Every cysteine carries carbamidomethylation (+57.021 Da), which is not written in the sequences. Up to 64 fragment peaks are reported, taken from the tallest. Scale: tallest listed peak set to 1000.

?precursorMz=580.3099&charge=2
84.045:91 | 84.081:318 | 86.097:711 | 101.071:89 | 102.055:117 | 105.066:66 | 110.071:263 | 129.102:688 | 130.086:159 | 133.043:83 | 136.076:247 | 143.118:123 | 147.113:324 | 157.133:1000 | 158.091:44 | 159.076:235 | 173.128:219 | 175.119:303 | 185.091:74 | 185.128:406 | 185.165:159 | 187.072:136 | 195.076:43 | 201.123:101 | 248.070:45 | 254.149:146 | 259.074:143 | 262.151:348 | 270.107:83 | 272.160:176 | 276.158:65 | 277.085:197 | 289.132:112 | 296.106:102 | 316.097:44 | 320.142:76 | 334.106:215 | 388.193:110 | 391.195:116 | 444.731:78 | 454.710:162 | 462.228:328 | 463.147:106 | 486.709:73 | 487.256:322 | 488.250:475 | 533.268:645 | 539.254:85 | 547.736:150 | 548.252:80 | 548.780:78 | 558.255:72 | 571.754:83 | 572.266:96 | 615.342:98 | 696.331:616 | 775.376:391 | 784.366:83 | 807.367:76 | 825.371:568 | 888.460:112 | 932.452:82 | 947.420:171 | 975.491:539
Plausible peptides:
#1 AISICKPNEK (99%)
Modified residues: only the fixed ones
Molecular formula: C49H86N14O16S
Calculated monoisotopic mass: 1158.6067 Da
Error: -1.2 ppm
Cleavages seen: 7 of 9
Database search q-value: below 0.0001
Precursor neutral mass: 1158.605 Da
Peak labels:
* 157.133 = a2
* 86.097 = L/I immonium
* 129.102 = y1-H2O
* 975.491 = y8
* 488.250 = y8++
* 185.128 = b2
* 775.376 = y6
* 147.113 = y1
* 487.256 = y4
* 84.081 = K-NH3 immonium
* 272.160 = b3
* 130.086 = y1-NH3
* 254.149 = b3-H2O
* 102.055 = E immonium
* 888.460 = y7
* 388.193 = y6++
* 615.342 = y5
* 84.045 = E-H2O immonium
* 133.043 = C(cam) immonium
* 444.731 = y7++
* 276.158 = y2
Likely also present: DAM(ox)EYAAESR [z=2] - y1 175.119, b2 187.072, y2 262.151, b3 334.106, y3 391.195, y4 462.228, b4 463.147, y5 533.268, y6 696.331, y7 825.371

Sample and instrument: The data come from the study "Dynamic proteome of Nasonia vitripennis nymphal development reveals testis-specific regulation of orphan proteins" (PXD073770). Species sampled: Nasonia vitripennis. Digestion enzyme: trypsin. Note that the instrument was Q Exactive HF.